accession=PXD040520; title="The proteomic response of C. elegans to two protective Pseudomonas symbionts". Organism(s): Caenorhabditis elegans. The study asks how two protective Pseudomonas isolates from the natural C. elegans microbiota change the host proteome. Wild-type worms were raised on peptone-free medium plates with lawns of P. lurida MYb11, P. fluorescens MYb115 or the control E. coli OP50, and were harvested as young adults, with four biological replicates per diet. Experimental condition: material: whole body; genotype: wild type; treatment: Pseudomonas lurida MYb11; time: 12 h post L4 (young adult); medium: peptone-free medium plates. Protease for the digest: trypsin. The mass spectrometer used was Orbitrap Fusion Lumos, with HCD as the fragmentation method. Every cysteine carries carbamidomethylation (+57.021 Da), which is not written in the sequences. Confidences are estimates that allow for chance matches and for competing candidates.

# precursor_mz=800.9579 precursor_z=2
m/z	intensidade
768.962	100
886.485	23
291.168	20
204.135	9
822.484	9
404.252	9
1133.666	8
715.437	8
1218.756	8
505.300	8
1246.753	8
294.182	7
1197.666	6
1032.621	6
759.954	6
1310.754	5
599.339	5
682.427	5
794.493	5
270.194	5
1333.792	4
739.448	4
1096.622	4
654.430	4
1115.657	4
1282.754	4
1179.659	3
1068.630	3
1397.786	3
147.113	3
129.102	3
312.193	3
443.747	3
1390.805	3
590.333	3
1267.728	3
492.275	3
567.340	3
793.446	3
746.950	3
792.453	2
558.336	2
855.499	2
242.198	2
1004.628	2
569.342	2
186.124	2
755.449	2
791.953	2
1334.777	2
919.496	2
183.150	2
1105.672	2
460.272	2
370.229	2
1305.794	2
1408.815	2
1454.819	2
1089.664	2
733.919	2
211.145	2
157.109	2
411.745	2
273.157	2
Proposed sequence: RIPTTIGM(ox)PLTISGK
Assignment confidence: high, 99%
Modifications: oxidation on M8; Monoisotopic mass: 1599.9018 Da; Mass error: -0.4 ppm; Share of listed intensity explained: 85%; Backbone bonds with an ion: 11 of 14; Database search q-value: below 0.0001; Neutral mass: 1599.901 Da; Residues whose order the peaks leave open: R1-I2, P3-T5
Annotated peaks:
* 129.102 = y1-18
* 147.113 = y1
* 186.124 = y2-18
* 204.135 = y2
* 242.198 = a2
* 270.194 = b2
* 273.157 = y3-18
* 291.168 = y3
* 294.182 = IPT-18 internal
* 312.193 = IPT internal
* 370.229 = b7(2+)
* 404.252 = y4
* 443.747 = b8(2+)
* 492.275 = b9(2+)
* 505.300 = y5
* 569.342 = b5
* 590.333 = b11-18(2+)
* 599.339 = b11(2+)
* 654.430 = a6
* 682.427 = b6
* 715.437 = y7
* 739.448 = b7
* 768.962 = precursor-64(2+)
* 791.953 = precursor-18(2+)
* 792.453 = precursor-17(2+)
* 822.484 = b8-64
* 855.499 = y9-64
* 886.485 = b8
* 919.496 = y9
* 1032.621 = b10-64
* 1068.630 = a10
* 1096.622 = b10
* 1133.666 = b11-64
* 1179.659 = b11-18
* 1197.666 = b11
* 1246.753 = b12-64
* 1267.728 = y13-64
* 1282.754 = a12
* 1310.754 = b12
* 1333.792 = b13-64
* 1390.805 = b14-64
* 1397.786 = b13
* 1454.819 = b14